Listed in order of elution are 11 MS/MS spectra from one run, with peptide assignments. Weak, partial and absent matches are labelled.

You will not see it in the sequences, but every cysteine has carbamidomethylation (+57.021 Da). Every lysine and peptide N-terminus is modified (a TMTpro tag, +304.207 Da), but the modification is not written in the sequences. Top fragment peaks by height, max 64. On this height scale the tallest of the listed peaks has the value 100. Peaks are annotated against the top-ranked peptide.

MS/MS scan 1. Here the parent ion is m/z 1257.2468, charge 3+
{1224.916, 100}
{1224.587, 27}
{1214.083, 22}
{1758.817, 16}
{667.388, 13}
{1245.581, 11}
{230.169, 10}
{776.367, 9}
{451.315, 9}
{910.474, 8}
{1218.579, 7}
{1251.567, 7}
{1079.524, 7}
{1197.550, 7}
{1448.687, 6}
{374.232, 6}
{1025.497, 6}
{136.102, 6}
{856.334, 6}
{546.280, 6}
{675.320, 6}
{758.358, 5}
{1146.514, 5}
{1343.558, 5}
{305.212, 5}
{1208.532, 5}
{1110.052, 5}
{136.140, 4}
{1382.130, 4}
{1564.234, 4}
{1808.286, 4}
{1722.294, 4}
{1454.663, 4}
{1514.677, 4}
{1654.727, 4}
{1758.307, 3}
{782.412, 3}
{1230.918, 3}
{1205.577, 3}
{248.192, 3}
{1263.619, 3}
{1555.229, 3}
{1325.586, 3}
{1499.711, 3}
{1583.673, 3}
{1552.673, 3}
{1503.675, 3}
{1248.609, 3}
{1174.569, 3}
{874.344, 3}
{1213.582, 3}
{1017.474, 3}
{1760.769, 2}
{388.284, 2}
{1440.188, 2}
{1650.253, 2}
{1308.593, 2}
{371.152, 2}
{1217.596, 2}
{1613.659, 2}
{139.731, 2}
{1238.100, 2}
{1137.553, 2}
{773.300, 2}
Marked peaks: cleaved tag 305.212; internal PGSE 371.152; y1 451.315; b3-H3PO4 546.280; y3 667.388; b4-H3PO4 675.320; b4 773.300; b5-H3PO4 776.367; y4 782.412; b5-H2O 856.334; b5 874.344; y5 910.474; b8-H3PO4 1017.474; y6 1025.497; y14++ 1079.524; b9-H3PO4 1146.514; y8 1197.550; y17-NH3++ 1205.577; y17++ 1214.083; prec-H3PO4+++ 1224.587; prec-H3PO4+++ 13C 1224.916; b19-H3PO4++ 1238.100; b10-H3PO4 1245.581; prec-NH3+++ 1251.567; y18++ 1263.619; y9-NH3 1308.593; y9 1325.586; b10 1343.558; y22-NH3++ 1440.188; y22++ 1448.687; y10 1454.663; b13-H3PO4 1514.677; y24-NH3++ 1555.229; y11 1583.673; y12 1654.727
Ranked matches:
- S(ph)GDETPGSEVPGDKAAEEQGDDQDSEK - secure, 99%
Chemical formula: C133[13C]21H245N34[15N]6O66P | Mass error: -3.3 ppm

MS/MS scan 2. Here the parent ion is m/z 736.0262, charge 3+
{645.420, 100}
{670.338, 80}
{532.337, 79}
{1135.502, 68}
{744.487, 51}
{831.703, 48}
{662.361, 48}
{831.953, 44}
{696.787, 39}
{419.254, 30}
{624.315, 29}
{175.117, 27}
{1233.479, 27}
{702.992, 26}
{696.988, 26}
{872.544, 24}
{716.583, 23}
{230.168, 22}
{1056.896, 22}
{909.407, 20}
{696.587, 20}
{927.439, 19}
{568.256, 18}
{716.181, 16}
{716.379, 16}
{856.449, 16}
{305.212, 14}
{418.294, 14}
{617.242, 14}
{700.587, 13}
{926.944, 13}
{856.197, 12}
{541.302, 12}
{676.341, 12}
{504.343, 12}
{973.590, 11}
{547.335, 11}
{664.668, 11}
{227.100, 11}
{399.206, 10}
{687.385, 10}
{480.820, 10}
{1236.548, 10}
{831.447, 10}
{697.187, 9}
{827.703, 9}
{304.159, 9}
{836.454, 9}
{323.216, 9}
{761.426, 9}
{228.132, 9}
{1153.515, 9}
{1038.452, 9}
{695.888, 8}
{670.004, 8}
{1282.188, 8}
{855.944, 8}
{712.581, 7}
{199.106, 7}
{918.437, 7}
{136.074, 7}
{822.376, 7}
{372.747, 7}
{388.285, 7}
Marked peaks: y1 175.117; internal TP 199.106; internal PE 227.100; internal VQ 228.132; cleaved tag 305.212; y3 399.206; b1 419.254; a2 504.343; b2 532.337; y10-H3PO4++ 568.256; y10++ 617.242; y5 624.315; b3 645.420; b4 744.487; y7-H3PO4 822.376; b5 872.544; y8-H3PO4 909.407; b6 973.590; y9-H3PO4 1038.452; y10-H3PO4 1135.502; y10 1233.479; y11-H3PO4 1236.548
Ranked matches:
- NILVQTPESES(ph)PQSHR - probable, 95%
Chemical formula: C84[13C]7H150N25[15N]2O34P | Mass error: -8.3 ppm

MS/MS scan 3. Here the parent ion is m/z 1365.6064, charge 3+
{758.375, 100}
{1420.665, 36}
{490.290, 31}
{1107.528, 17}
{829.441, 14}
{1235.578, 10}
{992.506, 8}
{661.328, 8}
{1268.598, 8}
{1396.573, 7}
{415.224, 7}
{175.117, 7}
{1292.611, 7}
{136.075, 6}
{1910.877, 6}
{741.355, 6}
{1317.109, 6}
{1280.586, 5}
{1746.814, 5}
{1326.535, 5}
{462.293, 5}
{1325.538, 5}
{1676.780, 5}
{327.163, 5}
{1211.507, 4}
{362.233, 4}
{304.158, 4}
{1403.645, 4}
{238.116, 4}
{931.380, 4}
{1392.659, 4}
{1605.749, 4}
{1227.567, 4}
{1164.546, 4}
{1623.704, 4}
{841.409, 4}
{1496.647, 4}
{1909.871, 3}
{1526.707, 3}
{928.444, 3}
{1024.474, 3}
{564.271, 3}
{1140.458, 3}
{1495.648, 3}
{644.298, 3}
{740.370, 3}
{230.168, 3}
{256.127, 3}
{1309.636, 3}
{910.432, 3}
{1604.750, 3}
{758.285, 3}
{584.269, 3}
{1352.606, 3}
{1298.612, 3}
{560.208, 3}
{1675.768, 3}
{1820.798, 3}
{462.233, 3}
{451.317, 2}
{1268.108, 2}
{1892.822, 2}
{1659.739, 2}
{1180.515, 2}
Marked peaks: Imm-Y 136.075; y1 175.117; internal PSA-H2O 238.116; internal PSA 256.127; y2 304.158; internal PSAA 327.163; b1 362.233; a2 462.293; b2 490.290; y4 564.271; internal PPPYE 584.269; y5-NH3 644.298; y5 661.328; y6-H2O 740.370; y6-NH3 741.355; y6 758.375; b6 829.441; y7-H3PO4 841.409; y8-H3PO4 928.444; b7 992.506; b8 1107.528; y9 1140.458; b9 1164.546; y10 1211.507; y11-H3PO4 1227.567; b10 1235.578; b11 1292.611; y12-H3PO4 1298.612; y11 1325.538; y11 13C 1326.535; y12 1396.573; b12-NH3 1403.645; b12 1420.665; y13 1495.648; y13 13C 1496.647; b14 1604.750; b14 13C 1605.749; y15 1623.704; b15 1675.768; b15 13C 1676.780; b16 1746.814; y17-H2O 1820.798; b17 1909.871; b17 13C 1910.877
Ranked matches:
- GQPGNAYDGAGQPSAAYLSM(ox)SQGAVANANST(ph)PPPYER - favoured, 80%
- GQPGNAYDGAGQPSAAYLSM(ox)SQGAVANANS(ph)TPPPYER - outside chance, 15%
Localization is not certain.

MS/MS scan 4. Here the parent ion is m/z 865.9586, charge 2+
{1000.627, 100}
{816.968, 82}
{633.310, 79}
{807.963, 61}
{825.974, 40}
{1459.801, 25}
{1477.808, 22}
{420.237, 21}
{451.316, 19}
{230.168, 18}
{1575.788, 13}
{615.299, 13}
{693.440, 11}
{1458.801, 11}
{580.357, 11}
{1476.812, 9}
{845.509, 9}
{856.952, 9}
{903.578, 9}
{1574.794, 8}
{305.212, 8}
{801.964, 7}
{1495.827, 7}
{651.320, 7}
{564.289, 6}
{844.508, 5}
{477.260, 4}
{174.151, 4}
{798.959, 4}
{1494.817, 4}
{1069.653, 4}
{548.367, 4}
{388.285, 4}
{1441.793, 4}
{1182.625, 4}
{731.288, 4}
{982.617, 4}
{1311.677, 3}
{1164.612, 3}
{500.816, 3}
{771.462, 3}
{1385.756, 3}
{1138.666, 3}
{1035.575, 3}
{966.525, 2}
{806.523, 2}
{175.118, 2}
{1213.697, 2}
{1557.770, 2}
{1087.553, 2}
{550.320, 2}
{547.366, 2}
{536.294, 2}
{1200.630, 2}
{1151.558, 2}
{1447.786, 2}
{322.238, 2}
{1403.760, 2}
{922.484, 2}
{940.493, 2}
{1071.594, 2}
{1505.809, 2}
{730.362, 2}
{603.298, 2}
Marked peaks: cleaved tag 305.212; b1 420.237; y1 451.316; b2 477.260; y6++ 500.816; a3 536.294; internal PPLLE 550.320; b3 564.289; y2 580.357; b4-H3PO4 633.310; y3 693.440; b5-H3PO4 730.362; b4 731.288; y4 806.523; prec-H3PO4++ 816.968; prec-H2O++ 856.952; y5 903.578; b7-H3PO4 940.493; y6-H2O 982.617; y6 1000.627; y7-H3PO4 1069.653; b8 1151.558; b9-H3PO4 1182.625; y9-H3PO4 1213.697; y9 1311.677
Ranked matches:
- DGSS(ph)PPLLEK - secure, 99%
Chemical formula: C61[13C]14H126N13[15N]4O26P | Mass error: -7.1 ppm | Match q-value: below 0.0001

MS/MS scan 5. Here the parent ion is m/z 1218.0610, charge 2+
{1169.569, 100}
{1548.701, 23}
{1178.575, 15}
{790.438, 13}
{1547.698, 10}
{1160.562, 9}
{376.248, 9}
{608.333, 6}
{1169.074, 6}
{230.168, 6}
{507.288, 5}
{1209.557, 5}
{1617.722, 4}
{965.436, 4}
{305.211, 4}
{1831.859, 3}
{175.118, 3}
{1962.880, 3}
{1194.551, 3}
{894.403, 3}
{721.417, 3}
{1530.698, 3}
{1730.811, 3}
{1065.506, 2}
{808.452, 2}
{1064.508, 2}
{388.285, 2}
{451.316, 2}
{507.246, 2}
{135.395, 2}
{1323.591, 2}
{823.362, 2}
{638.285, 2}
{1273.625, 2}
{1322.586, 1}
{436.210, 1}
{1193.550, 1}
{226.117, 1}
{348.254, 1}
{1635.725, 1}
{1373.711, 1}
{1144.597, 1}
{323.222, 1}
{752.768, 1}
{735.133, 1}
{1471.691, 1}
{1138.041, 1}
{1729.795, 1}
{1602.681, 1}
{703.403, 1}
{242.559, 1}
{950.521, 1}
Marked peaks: y1 175.118; cleaved tag 305.211; a1 348.254; b1 376.248; y4 436.210; y5 507.246; b2 507.288; b3 608.333; y6 638.285; b4-H2O 703.403; b4 721.417; b5-H3PO4 790.438; y8 823.362; y9 894.403; y10 965.436; y11 1064.508; y11 13C 1065.506; b8-H3PO4 1144.597; prec-H3PO4++ 1169.074; y12 1193.550; b9-H3PO4 1273.625; y13 1322.586; y13 13C 1323.591; y15 1547.698; y17-H3PO4 1729.795
Ranked matches:
- AMTLS(ph)PQEEVAAGQMASSSR - secure, 99%
Chemical formula: C90[13C]7H165N26[15N]2O38PS2 | Mass error: -4.9 ppm | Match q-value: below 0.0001

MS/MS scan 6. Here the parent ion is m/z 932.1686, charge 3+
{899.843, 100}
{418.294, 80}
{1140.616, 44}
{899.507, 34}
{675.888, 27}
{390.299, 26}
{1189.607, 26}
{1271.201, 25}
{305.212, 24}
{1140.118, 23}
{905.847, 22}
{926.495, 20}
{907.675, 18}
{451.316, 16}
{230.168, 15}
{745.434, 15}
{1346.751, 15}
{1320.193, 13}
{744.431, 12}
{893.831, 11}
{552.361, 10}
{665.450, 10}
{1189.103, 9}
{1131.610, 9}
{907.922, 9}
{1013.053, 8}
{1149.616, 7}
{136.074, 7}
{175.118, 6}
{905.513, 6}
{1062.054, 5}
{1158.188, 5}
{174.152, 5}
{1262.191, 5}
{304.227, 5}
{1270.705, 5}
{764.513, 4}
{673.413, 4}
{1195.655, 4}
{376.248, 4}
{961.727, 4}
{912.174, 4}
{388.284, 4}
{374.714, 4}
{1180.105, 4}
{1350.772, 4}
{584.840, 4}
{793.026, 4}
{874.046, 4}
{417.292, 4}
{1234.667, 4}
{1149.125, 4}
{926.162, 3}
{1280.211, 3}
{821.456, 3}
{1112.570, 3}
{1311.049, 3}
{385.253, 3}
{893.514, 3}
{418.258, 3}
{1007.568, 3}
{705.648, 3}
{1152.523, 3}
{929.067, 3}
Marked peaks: cleaved tag 305.212; a1 390.299; b1 418.294; y1 451.316; y2 552.361; b10++ 584.840; y3 665.450; b4 673.413; b12-H3PO4++ 675.888; y4 764.513; prec-H3PO4+++ 899.507; prec-H3PO4+++ 13C 899.843; prec-H2O+++ 926.162; prec-NH3+++ 926.495; y20-H3PO4++ 1140.118; y20-H3PO4++ 13C 1140.616; y20-H2O++ 1180.105; y20++ 1189.103; y20++ 13C 1189.607; y9 1346.751; b12-H3PO4 1350.772
Ranked matches:
- IPGTPGAGGRLS(ph)PENNQVLTK - probable, 90%
Chemical formula: C106[13C]14H203N30[15N]4O39P | Mass error: -7.0 ppm | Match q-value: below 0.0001

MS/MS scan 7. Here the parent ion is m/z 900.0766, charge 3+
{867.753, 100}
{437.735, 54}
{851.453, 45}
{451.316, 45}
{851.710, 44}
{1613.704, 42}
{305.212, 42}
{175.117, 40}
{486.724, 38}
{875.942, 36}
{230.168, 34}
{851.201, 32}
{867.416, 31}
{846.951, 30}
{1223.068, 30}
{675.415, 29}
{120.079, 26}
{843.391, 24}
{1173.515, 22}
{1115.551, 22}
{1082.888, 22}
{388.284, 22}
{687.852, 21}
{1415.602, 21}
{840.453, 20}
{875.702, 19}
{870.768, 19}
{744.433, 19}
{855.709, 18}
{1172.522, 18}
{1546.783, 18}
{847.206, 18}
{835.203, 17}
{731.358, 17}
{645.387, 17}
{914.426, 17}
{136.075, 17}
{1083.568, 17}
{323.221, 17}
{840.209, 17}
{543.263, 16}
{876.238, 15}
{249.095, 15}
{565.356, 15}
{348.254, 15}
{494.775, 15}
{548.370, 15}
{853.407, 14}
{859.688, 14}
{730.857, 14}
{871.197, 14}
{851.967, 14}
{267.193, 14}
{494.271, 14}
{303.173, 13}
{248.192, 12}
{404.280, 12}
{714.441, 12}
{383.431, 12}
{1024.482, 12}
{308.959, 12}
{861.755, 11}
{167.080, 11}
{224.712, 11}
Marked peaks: Imm-F 120.079; Imm-Y 136.075; y1 175.117; y3 303.173; cleaved tag 305.212; b5-H3PO4++ 437.735; b5++ 486.724; b6-H3PO4++ 494.271; b6-H3PO4++ 13C 494.775; b6++ 543.263; y7 843.391; prec-H3PO4+++ 867.416; y8 914.426; y10 1172.522; y10 13C 1173.515; y12 1415.602; y14 1613.704
Ranked matches:
- RQST(ph)DLPTGWEEAYTFEGAR - uncertain, 50%
- RQS(ph)TDLPTGWEEAYTFEGAR - uncertain, 40%
Localization is not certain.

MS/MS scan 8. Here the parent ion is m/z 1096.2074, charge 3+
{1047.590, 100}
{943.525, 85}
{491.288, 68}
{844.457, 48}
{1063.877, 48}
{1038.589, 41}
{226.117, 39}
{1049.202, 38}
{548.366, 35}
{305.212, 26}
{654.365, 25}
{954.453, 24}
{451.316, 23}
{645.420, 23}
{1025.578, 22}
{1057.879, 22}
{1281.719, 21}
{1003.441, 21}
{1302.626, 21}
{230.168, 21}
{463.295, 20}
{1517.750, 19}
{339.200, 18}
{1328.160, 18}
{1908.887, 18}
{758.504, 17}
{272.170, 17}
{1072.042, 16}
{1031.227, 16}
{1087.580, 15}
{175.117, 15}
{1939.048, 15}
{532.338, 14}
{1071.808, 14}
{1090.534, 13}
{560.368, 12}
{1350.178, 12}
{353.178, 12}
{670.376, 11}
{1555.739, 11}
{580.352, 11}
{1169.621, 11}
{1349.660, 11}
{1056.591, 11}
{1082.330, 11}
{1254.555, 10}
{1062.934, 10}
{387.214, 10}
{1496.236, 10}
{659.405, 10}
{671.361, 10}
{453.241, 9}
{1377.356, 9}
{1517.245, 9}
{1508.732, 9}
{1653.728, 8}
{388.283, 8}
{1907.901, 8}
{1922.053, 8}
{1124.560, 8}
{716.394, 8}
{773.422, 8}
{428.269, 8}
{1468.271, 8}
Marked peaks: y1 175.117; y2 272.170; cleaved tag 305.212; internal PQL 339.200; internal PPSA 353.178; y3 428.269; internal PQGAV 453.241; a1 463.295; b1 491.288; y5 654.365; b3 716.394; b4 773.422; b5 844.457; b6 943.525; y18-H3PO4++ 954.453; y18++ 1003.441; prec-NH3+++ 1090.534; b9 1281.719; y26-H3PO4++ 1349.660; y14-H3PO4 1555.739; y14 1653.728; y18-H3PO4 1907.901
Ranked matches:
- WPQGAVPQLPPSAPATSEMTTT(ph)PERPR - outside chance, 35%
- WPQGAVPQLPPSAPATS(ph)EMTTTPERPR - outside chance, 20%
- WPQGAVPQLPPSAPATSEMTT(ph)TPERPR - outside chance, 10%
- WPQGAVPQLPPSAPATSEMT(ph)TTPERPR - outside chance, 10%
Localization is not certain.

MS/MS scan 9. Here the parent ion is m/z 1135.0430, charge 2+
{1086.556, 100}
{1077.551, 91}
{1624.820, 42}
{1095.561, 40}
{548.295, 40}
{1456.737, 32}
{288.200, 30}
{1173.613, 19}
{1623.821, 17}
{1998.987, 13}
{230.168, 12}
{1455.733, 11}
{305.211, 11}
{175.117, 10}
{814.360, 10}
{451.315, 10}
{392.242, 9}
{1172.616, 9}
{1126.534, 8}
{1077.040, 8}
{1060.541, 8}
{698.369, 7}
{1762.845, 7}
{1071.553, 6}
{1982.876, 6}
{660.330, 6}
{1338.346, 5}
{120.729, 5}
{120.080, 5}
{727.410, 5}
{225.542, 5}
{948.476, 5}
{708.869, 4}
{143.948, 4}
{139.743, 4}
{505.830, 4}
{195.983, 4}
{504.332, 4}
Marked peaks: y1 175.117; y2 288.200; cleaved tag 305.211; b1 392.242; b3-H3PO4 548.295; y5 660.330; b5 814.360; prec-NH3++ 1126.534; y10 1172.616; y13 1455.733; y15 1623.821
Ranked matches:
- SSS(ph)PAPADIAQTVQEDLR - favoured, 80%
- SS(ph)SPAPADIAQTVQEDLR - outside chance, 5%
Localization is not certain.

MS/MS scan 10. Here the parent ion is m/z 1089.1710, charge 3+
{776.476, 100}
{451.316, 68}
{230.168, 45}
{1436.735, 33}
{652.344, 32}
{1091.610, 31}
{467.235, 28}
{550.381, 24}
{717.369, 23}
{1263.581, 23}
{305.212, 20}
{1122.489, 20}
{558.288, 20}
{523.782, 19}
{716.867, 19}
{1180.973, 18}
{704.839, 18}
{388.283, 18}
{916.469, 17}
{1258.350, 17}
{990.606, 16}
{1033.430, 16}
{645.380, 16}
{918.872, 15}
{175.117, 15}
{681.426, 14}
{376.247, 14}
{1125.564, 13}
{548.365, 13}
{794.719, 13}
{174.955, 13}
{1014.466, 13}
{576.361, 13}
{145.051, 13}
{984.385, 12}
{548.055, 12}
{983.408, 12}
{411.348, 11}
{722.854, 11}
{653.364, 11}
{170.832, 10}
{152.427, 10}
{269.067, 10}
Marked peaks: cleaved tag 305.212; b1 376.247; y1 451.316; a3 548.365; y2 550.381; b3 576.361; b4-H3PO4 645.380; y4 776.476; b14-H3PO4++ 918.872; y6 990.606
Ranked matches:
- ALSS(ph)LHGDDQDS(ph)EDEVLTIPEVK - probable, 85%
Chemical formula: C121[13C]14H221N29[15N]4O55P2 | Mass error: -13.0 ppm | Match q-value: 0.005

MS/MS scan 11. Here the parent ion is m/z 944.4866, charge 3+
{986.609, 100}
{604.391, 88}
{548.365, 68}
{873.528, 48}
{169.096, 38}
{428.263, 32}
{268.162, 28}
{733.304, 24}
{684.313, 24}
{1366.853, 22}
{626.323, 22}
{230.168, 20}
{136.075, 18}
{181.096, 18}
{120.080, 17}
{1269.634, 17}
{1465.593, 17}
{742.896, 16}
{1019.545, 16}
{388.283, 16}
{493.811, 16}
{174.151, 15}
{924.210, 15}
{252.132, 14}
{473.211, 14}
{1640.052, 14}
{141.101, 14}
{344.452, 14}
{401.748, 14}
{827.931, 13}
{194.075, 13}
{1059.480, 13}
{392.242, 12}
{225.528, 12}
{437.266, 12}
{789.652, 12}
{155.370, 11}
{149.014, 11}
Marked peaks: internal PA-CO 141.101; internal PA 169.096; internal PAV 268.162; b1 392.242; y2 548.365; b3 604.391; y10-H3PO4++ 684.313; y10++ 733.304; b6 873.528; b7 986.609; y6 1059.480; b11 1366.853; y10 1465.593
Ranked matches:
- SVLPTAIPAVLPAAS(ph)PCSS(ph)PK - favoured, 75%
- SVLPTAIPAVLPAAS(ph)PCS(ph)SPK - outside chance, 10%
Localization is not certain.

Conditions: Species in the dataset: Homo sapiens and Bos taurus. The sample was digested using trypsin. Spectra from Orbitrap Ascend, fragmentation method HCD.